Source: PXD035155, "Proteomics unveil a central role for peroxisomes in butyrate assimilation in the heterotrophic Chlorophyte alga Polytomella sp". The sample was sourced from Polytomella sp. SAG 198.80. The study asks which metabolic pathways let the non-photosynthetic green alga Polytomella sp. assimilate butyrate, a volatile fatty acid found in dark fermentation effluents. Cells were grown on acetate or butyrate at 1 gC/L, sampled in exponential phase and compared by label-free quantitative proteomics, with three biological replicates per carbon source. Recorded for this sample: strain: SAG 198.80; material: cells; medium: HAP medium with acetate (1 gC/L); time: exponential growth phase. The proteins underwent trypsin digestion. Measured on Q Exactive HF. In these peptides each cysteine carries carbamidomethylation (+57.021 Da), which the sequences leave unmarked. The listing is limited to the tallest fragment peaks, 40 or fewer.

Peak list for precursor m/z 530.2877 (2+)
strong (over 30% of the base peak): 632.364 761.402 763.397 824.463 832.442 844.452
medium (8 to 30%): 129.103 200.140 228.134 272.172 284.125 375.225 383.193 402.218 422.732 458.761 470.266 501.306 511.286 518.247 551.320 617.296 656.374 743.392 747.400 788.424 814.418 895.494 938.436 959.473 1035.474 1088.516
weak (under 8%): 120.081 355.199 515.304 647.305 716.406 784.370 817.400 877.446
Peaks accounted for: y8 at 832.442, y7 at 761.402, y6 at 632.364, a2 at 200.140, y7-H2O at 743.392, y3 at 375.225, y1-H2O at 129.103, b2 at 228.134
Leading candidate: NLAETGVLDK [probable, 90%]
Mods: none | Share of listed intensity explained: 34% | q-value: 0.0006 | Measured neutral mass: 1058.561 Da | Residues the ladder does not order: N1-L2, T5-V7, L8-K10